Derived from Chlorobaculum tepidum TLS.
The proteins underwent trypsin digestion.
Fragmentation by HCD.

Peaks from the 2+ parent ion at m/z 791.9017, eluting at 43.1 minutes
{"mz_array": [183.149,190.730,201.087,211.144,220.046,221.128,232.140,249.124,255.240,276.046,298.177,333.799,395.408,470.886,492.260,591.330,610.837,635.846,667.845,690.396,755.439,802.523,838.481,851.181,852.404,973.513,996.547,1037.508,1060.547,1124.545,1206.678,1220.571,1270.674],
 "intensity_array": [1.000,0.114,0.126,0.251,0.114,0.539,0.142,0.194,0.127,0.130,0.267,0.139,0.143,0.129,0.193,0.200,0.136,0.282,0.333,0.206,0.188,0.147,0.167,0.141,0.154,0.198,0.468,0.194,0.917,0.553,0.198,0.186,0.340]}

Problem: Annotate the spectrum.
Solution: 232.14: y2 +GR, 492.26: y4 +LM(+15.99), 591.33: y5 +V, 690.40: y6 +V, 1037.51: y9 +AM(+15.99)E, 1124.55: y10 +S, 667.85: y12(2+) +PI, 249.12: b2 +TF, 755.44: y7-CH4SO, 973.51: y9-CH4SO, 1060.55: y10-CH4SO, 635.85: y12-CH4SO(2+), 221.13: a2, 298.18: internal PIS

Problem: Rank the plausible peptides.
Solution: TFPISAM(+15.99)EVVLM(+15.99)GR (99%)

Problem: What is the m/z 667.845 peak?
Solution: That's y12(2+) at m/z 667.845, in other words the last 12 residues (PISAMEVVLMGR), charge 2+.